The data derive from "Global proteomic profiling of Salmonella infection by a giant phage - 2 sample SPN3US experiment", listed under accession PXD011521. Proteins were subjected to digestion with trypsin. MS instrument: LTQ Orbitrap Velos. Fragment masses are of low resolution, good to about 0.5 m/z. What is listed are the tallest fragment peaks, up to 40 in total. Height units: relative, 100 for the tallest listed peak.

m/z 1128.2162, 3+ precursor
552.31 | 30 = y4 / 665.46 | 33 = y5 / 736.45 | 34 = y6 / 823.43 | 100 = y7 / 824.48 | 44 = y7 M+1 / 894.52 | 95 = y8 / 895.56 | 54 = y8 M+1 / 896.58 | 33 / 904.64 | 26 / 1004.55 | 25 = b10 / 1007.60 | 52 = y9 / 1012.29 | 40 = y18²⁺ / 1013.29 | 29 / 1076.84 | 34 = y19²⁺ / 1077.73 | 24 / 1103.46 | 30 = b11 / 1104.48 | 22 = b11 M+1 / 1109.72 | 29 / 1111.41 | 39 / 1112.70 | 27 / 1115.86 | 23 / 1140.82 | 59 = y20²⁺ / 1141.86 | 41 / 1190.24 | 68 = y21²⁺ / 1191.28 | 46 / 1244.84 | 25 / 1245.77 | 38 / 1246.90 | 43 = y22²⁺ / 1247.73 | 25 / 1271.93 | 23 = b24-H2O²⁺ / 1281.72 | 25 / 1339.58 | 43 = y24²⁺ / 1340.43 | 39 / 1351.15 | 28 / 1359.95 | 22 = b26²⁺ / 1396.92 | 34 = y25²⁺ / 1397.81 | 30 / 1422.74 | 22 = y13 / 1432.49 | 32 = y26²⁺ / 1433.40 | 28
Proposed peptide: TDTSDADGQIVQERPVTFSAEQLASALETFR
Match probability: 0.99
Mods: none
Chemical formula: C144H228N40O54
Mass error: -1.7 ppm
Explained intensity: 63%
Measured neutral mass: 3381.627 Da
Order not shown by the fragments: T1-D5, G8-Q9, R14-F18, S19-Q22, E28-R31